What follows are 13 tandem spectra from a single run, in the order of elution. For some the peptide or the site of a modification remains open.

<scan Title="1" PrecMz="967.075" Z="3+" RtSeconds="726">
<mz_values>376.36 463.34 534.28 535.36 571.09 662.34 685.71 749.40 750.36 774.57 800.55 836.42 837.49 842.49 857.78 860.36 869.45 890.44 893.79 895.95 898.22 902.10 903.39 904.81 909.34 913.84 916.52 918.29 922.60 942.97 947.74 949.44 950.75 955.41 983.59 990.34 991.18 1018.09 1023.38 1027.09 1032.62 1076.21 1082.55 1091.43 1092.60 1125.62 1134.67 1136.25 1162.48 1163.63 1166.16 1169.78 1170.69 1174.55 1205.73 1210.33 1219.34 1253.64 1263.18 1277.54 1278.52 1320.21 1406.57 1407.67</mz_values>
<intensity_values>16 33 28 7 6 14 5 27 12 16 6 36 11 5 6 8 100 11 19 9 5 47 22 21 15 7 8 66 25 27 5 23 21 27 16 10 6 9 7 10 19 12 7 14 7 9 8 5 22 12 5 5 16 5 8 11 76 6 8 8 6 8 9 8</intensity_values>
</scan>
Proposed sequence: [+229.1629]-SQNSQESTADES[+79.9663]EDDMSSQASK[+229.1629] (99%)
Share of listed intensity explained: 69%
Organism: Homo sapiens
Residues the ladder does not order: S1-E6, S12-D14, D15-M16
Annotated peaks: 376.36 [y1], 463.34 [y2], 534.28 [y3], 535.36 [y3 M+1], 662.34 [y4], 749.40 [y5], 750.36 [y5 M+1], 836.42 [y6], 837.49 [y6 M+1], 869.45 [y13++], 895.95 [y14-H2O++], 903.39 [b6], 904.81 [y14++], 909.34 [b14++], 918.29 [b15-H3PO4++], 949.44 [y7-H2O], 955.41 [y15++], 983.59 [b16-H3PO4++], 1023.38 [b16-H2O++], 1027.09 [b17-H3PO4++], 1032.62 [b16++], 1076.21 [b17++], 1082.55 [y8], 1091.43 [b8], 1092.60 [b8 M+1], 1134.67 [b19-H3PO4++], 1162.48 [b9], 1163.63 [b9 M+1], 1169.78 [b20-H3PO4++], 1174.55 [b19-H2O++], 1219.34 [b20++], 1253.64 [b21-H2O++], 1277.54 [b10], 1278.52 [b10 M+1], 1406.57 [b11], 1407.67 [b11 M+1]

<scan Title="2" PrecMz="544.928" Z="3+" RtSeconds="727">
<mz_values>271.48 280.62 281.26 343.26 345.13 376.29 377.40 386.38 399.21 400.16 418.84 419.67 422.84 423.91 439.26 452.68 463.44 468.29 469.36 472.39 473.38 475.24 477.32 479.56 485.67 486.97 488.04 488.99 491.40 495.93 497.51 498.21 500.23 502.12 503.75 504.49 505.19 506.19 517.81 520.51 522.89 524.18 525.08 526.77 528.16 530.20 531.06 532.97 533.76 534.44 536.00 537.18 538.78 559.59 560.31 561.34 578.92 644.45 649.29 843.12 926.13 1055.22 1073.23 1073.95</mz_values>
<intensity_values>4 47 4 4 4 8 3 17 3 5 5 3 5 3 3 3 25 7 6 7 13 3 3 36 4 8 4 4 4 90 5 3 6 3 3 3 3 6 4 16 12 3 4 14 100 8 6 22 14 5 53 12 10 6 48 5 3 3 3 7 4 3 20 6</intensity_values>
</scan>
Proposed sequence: [+229.1629]-TSDT[+79.9663]ETEPSK[+229.1629] (60%); [+229.1629]-TS[+79.9663]DTETEPSK[+229.1629] (15%); [+229.1629]-TSDTET[+79.9663]EPSK[+229.1629] (15%); [+229.1629]-T[+79.9663]SDTETEPSK[+229.1629] (5%)
Organism: Homo sapiens
Annotated peaks under the best match: 280.62 [y3++], 376.29 [y1], 377.40 [y1 M+1], 400.16 [b2-H2O], 463.44 [y2], 505.19 [a3], 528.16 [b7-H2O++], 560.31 [y3], 561.34 [y3 M+1], 1073.23 [b7]

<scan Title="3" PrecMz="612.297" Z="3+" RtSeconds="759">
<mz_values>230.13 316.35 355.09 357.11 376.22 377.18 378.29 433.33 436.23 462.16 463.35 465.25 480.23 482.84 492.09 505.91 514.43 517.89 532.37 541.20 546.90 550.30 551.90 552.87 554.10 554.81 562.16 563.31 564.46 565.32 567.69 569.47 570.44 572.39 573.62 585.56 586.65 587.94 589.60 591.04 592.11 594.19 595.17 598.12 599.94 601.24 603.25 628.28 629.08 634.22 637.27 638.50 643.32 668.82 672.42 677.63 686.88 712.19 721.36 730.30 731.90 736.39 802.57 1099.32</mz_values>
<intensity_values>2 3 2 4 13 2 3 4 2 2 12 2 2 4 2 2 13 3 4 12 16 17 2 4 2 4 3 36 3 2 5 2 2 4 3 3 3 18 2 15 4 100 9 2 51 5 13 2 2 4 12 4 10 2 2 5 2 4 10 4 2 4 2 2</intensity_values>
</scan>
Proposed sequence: [+229.1629]-DTS[+79.9663]PSSGSAVSSSK[+229.1629] (30%); [+229.1629]-DTSPSS[+79.9663]GSAVSSSK[+229.1629] (25%); [+229.1629]-DTSPS[+79.9663]SGSAVSSSK[+229.1629] (10%); [+229.1629]-DTSPSSGS[+79.9663]AVSSSK[+229.1629] (10%)
Annotated peaks under the best match: 376.22 [y1], 377.18 [y1 M+1], 462.16 [b7-H2O++], 463.35 [y2], 514.43 [b8++], 532.37 [y3-H2O], 541.20 [b9-H2O++], 550.30 [y3 or b9++], 563.31 [y10++], 591.04 [b10-H2O++], 594.19 [b11-H3PO4++], 599.94 [b10++], 603.25 [y11-NH3++ or y11-H2O++], 637.27 [y4], 643.32 [b11++], 721.36 [b13-H2O++], 730.30 [b13++], 736.39 [y5]

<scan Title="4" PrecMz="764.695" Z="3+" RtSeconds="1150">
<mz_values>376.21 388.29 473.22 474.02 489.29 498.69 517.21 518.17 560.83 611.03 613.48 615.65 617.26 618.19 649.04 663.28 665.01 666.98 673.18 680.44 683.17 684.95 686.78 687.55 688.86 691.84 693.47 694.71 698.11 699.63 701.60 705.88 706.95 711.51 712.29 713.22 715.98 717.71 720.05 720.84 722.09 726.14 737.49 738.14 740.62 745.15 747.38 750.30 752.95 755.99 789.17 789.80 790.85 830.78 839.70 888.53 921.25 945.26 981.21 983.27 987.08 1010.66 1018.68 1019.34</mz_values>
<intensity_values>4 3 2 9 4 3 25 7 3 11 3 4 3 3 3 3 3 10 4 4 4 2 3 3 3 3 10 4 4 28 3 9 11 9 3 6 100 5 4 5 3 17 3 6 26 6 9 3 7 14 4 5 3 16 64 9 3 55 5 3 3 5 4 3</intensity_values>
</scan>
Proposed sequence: [+229.1629]-SAEPRPELGPGQET[+79.9663]GTNSR (65%); [+229.1629]-SAEPRPELGPGQETGT[+79.9663]NSR (15%); [+229.1629]-SAEPRPELGPGQETGTNS[+79.9663]R (10%)
Organism: Homo sapiens
Annotated peaks under the best match: 376.21 [y3], 388.29 [b2], 489.29 [a3], 517.21 [b3 or y5-NH3], 617.26 [y6-H3PO4], 715.98 [b12-H2O++], 830.78 [b14-H3PO4++ or y15-H2O++], 839.70 [y15++ or y16-H3PO4++], 888.53 [y16++], 1010.66 [b18-H3PO4++]

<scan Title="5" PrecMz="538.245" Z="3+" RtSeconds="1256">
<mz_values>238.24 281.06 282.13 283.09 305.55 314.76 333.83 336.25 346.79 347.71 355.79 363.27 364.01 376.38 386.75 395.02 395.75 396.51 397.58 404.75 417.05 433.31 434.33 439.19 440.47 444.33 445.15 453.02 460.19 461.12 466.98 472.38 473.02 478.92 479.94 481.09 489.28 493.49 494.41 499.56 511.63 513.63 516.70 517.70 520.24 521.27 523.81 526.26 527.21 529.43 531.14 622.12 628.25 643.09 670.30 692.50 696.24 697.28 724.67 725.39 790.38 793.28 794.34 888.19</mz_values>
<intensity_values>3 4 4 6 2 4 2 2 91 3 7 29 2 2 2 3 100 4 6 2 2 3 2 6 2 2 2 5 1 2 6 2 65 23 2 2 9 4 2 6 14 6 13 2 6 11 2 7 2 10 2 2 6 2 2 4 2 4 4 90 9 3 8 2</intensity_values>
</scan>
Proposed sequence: [+229.1629]-S[+79.9663]RGPT[+79.9663]PPAMGPR (99%)
Share of listed intensity explained: 37%
Organism: Homo sapiens
Residues the ladder does not order: S1-T5, P7-R12
Annotated peaks: 314.76 [y6++], 363.27 [y7++], 395.75 [b5-H3PO4++], 628.25 [y6], 725.39 [y7], 790.38 [b5-H3PO4]

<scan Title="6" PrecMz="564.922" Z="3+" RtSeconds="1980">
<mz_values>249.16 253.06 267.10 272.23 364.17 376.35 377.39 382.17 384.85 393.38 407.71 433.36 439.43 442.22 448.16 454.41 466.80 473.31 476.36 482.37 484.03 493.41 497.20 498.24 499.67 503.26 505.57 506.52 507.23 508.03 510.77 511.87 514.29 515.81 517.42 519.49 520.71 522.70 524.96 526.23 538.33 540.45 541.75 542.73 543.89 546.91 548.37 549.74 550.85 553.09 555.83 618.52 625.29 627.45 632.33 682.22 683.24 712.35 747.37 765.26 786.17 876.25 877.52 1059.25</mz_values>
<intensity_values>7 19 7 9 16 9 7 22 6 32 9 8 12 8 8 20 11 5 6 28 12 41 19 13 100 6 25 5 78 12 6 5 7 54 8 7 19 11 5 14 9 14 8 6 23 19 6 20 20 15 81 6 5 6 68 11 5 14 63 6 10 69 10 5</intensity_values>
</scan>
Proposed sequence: [+229.1629]-TDGEPGPQGWS[+79.9663]PR (90%)
Share of listed intensity explained: 19%
Organism: Homo sapiens
Residues the ladder does not order: T1-G3, P5-G6, W10-S11, P12-R13
Annotated peaks: 272.23 [y2], 384.85 [b6-H2O++], 393.38 [b6++], 433.36 [b7-H2O++], 442.22 [b7++], 454.41 [y7++], 497.20 [b8-H2O++], 503.26 [b3], 546.91 [y10-H3PO4++], 625.29 [y4], 632.33 [b4], 682.22 [y5], 683.24 [y5 M+1], 712.35 [y6-H3PO4 or b5-NH3]

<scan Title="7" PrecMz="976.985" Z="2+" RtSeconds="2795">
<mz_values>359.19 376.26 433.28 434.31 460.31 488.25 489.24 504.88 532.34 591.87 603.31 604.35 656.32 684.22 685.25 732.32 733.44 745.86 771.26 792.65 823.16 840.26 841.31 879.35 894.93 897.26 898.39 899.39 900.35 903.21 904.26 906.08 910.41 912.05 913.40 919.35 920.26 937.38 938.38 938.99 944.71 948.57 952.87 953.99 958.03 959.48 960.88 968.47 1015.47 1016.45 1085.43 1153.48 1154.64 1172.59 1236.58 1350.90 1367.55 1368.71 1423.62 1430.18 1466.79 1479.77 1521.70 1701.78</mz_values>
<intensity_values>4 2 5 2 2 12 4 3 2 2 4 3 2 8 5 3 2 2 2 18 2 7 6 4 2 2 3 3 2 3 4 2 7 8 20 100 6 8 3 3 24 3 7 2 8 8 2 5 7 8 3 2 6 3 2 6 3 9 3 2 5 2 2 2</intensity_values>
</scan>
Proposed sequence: [+229.1629]-EEPVSS[+79.9663]GPEEAVGK[+229.1629] (90%); [+229.1629]-EEPVS[+79.9663]SGPEEAVGK[+229.1629] (5%)
Share of listed intensity explained: 22%
Organism: Homo sapiens
Residues the ladder does not order: E1-E2, G7-E9
Annotated peaks under the best match: 376.26 [y1], 433.28 [y2], 434.31 [y2 M+1], 460.31 [a2], 488.25 [b2], 489.24 [b2 M+1], 532.34 [y3], 603.31 [y4], 656.32 [a4], 684.22 [b4], 685.25 [b4 M+1], 732.32 [y5], 771.26 [b5], 840.26 [b6-H3PO4], 897.26 [b7-H3PO4], 910.41 [a6], 1015.47 [y8], 1367.55 [y12-H3PO4], 1368.71 [y11], 1479.77 [b13-H3PO4]

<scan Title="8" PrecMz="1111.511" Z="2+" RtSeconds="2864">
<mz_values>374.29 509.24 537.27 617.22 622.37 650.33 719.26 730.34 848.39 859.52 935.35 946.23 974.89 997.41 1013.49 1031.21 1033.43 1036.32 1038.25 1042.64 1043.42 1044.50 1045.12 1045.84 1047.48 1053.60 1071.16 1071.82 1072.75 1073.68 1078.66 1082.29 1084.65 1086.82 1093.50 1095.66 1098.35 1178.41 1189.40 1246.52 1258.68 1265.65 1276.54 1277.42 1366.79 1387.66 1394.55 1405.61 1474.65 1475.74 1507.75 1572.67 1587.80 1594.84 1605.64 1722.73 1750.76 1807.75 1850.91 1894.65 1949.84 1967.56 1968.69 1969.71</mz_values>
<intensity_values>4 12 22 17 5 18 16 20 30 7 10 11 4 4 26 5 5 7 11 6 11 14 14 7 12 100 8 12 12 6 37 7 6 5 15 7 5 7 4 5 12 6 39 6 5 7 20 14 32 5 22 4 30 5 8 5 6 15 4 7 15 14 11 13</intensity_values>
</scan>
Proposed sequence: [+229.1629]-SGYIS[+79.9663]ESENSEISQQVR (90%); [+229.1629]-SGYISES[+79.9663]ENSEISQQVR (10%)
Share of listed intensity explained: 53%
Organism: Homo sapiens
Residues the ladder does not order: S1-G2, E8-S10, S13-R17
Annotated peaks under the best match: 374.29 [b2], 509.24 [a3], 537.27 [b3], 617.22 [y5], 622.37 [a4], 650.33 [b4], 719.26 [b5-H3PO4], 730.34 [y6], 848.39 [b6-H3PO4], 859.52 [y7], 935.35 [b7-H3PO4], 946.23 [b6], 1033.43 [b7], 1043.42 [y9-NH3], 1178.41 [b9-H3PO4], 1189.40 [y10], 1265.65 [b10-H3PO4], 1276.54 [y11], 1277.42 [y11 M+1], 1387.66 [y12-H2O], 1394.55 [b11-H3PO4], 1405.61 [y12], 1474.65 [y13-H3PO4], 1475.74 [y13-H3PO4 M+1], 1507.75 [b12-H3PO4], 1572.67 [y13], 1587.80 [y14-H3PO4], 1594.84 [b13-H3PO4], 1605.64 [b12], 1722.73 [b14-H3PO4], 1750.76 [y15-H3PO4], 1807.75 [y16-H3PO4], 1850.91 [b15-H3PO4], 1949.84 [b16-H3PO4]

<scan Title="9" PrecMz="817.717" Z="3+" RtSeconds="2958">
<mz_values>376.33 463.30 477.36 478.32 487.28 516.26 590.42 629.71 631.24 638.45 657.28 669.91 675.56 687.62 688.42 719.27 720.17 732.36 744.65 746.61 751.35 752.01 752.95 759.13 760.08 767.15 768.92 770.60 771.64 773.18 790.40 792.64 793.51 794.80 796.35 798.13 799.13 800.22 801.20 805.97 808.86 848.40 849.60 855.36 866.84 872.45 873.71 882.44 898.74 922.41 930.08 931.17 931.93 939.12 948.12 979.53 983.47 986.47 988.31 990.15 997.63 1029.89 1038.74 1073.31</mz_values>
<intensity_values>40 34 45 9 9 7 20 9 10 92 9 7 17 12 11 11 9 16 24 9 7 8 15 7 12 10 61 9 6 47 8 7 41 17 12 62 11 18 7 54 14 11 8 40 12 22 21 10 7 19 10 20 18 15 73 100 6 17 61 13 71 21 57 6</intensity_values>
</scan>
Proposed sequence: [+229.1629]-NATDLQNSSM[+15.9949]S[+79.9663]EEELTK[+229.1629] (55%); [+229.1629]-NATDLQNSS[+79.9663]M[+15.9949]SEEELTK[+229.1629] (20%); [+229.1629]-NATDLQNS[+79.9663]SM[+15.9949]SEEELTK[+229.1629] (10%)
Organism: Homo sapiens
Annotated peaks under the best match: 376.33 [y1], 477.36 [y2], 478.32 [y2 M+1], 516.26 [b3], 590.42 [y3], 790.40 [y11++], 793.51 [b12-H2O++], 848.40 [y5], 866.84 [b13++], 872.45 [b6], 882.44 [b14-H3PO4++], 922.41 [b14-H2O++], 939.12 [b15-H3PO4++], 986.47 [b7], 988.31 [b15++], 1038.74 [b16++]

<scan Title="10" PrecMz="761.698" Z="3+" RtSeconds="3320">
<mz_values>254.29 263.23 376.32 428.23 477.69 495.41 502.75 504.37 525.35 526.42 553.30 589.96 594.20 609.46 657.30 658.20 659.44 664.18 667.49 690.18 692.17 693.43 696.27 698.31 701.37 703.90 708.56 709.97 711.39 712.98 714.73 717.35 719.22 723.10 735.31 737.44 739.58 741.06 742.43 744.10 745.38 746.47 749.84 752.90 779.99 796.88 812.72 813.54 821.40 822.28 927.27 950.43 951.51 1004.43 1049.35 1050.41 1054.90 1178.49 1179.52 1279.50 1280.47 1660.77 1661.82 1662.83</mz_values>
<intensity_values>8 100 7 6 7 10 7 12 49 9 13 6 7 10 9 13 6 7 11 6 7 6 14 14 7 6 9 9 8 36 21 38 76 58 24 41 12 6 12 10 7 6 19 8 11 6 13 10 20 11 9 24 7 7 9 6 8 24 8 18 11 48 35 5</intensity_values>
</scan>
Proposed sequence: [+229.1629]-SFEVEEVETPNST[+79.9663]PPRR (65%); [+229.1629]-SFEVEEVETPNS[+79.9663]TPPRR (30%)
Organism: Homo sapiens
Annotated peaks under the best match: 263.23 [y4++], 428.23 [y3], 502.75 [y8++], 504.37 [y9-H3PO4++], 525.35 [y4], 526.42 [y4 M+1], 553.30 [y9++], 589.96 [b8++], 658.20 [y11-H2O++], 667.49 [y11++], 821.40 [b5], 822.28 [b5 M+1], 950.43 [b6], 951.51 [b6 M+1], 1004.43 [y8], 1049.35 [b7], 1050.41 [b7 M+1], 1054.90 [b16++], 1178.49 [b8], 1179.52 [b8 M+1], 1279.50 [b9], 1280.47 [b9 M+1], 1660.77 [b13-H3PO4], 1661.82 [b13-H3PO4 M+1]

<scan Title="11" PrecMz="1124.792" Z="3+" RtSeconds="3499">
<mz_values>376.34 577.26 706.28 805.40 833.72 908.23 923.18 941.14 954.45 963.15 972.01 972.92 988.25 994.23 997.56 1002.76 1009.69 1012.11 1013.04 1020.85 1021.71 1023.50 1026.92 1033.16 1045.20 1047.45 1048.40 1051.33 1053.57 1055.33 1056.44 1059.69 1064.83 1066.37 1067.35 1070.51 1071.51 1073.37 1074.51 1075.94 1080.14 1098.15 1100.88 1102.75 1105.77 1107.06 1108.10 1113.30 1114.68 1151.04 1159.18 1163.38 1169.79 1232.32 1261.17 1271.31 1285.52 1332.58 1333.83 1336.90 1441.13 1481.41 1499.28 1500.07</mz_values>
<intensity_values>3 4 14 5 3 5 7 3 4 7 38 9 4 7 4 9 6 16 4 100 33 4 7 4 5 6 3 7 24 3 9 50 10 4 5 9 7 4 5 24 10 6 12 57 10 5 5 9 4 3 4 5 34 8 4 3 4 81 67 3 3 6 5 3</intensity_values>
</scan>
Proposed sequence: [+229.1629]-ESTGSYSDLYPDS[+79.9663]DDS[+79.9663]SEDQVENSK[+229.1629] (40%); [+229.1629]-ESTGSYSDLYPDS[+79.9663]DDSS[+79.9663]EDQVENSK[+229.1629] (30%); [+229.1629]-ESTGSYSDLYPDSDDS[+79.9663]S[+79.9663]EDQVENSK[+229.1629] (20%)
Organism: Homo sapiens
Annotated peaks under the best match: 376.34 [y1], 577.26 [y3], 706.28 [y4], 805.40 [y5], 1012.11 [y15-H2O++], 1020.85 [y15++], 1053.57 [y16-H3PO4++], 1056.44 [b8], 1102.75 [y16++], 1159.18 [y17++], 1169.79 [b9], 1332.58 [b10], 1333.83 [b21++]

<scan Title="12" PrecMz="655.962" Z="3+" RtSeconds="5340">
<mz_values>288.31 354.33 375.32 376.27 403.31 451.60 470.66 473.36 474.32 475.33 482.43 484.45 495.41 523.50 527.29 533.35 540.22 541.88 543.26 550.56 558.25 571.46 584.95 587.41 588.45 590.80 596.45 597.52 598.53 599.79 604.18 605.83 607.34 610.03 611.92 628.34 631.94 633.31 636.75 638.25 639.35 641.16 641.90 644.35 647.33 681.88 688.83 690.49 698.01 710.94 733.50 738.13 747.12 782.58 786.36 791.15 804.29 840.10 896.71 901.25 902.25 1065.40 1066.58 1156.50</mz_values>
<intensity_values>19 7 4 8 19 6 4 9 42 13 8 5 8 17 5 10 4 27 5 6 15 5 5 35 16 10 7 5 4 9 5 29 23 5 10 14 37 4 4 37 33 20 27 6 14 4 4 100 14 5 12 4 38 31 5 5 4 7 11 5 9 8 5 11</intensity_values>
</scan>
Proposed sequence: [+229.1629]-AGFDS[+79.9663]DYDQALADIR (99%)
Share of listed intensity explained: 51%
Organism: Homo sapiens
Residues the ladder does not order: A1-D6, Q9-A10
Annotated peaks: 288.31 [y2], 403.31 [y3], 474.32 [y4], 475.33 [y4 M+1], 484.45 [b7-H3PO4++], 541.88 [b8-H3PO4++], 587.41 [y5], 588.45 [y5 M+1], 605.83 [b9-H3PO4++], 690.49 [b10++], 698.01 [b11-H3PO4++], 733.50 [b12-H3PO4++], 747.12 [b11++], 782.58 [b12++], 786.36 [y7], 791.15 [b13-H3PO4++], 804.29 [b6-H3PO4], 840.10 [b13++], 896.71 [b14++], 902.25 [b6], 1065.40 [b7], 1066.58 [b7 M+1]

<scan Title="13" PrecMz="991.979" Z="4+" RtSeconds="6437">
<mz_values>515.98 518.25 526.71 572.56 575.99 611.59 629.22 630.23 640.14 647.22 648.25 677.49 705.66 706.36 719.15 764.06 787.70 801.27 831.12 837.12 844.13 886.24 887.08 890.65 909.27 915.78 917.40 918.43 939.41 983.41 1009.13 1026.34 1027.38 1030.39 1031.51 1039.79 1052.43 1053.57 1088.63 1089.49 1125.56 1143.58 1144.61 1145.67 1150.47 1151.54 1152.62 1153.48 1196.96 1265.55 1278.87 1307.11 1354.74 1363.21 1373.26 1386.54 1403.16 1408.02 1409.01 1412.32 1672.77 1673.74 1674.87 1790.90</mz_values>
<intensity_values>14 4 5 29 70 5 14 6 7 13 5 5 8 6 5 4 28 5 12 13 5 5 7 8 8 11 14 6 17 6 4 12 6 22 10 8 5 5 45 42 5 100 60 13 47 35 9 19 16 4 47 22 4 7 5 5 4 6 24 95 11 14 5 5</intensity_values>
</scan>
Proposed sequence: [+229.1629]-EGSLGDELLPLGYSEPEQQEGASAGAPS[+79.9663]PTLELASR (70%); [+229.1629]-EGSLGDELLPLGYSEPEQQEGASAGAPSPTLELAS[+79.9663]R (10%); [+229.1629]-EGSLGDELLPLGYSEPEQQEGASAGAPSPT[+79.9663]LELASR (5%)
Organism: Homo sapiens
Annotated peaks under the best match: 515.98 [b8++], 526.71 [y10-H3PO4++], 572.56 [b9++], 575.99 [y10++], 831.12 [b14++], 917.40 [b7], 918.43 [b7 M+1], 1030.39 [b8], 1031.51 [b8 M+1], 1052.43 [y10-H3PO4], 1088.63 [y21++], 1125.56 [b9-H2O], 1143.58 [b9], 1144.61 [b9 M+1], 1150.47 [y10], 1151.54 [y10 M+1], 1153.48 [y22++], 1196.96 [y23++]

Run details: Sample species: Homo sapiens. The sample: strain: HEK293T; material: cells; extract: phosphopeptide enrichment (Fe-NTA); fraction: 3. The proteins were cleaved with trypsin. For these measurements the instrument was Orbitrap Fusion Lumos and fragmentation was done by CID. Fragments were measured at unit resolution, so match them within 0.5 m/z.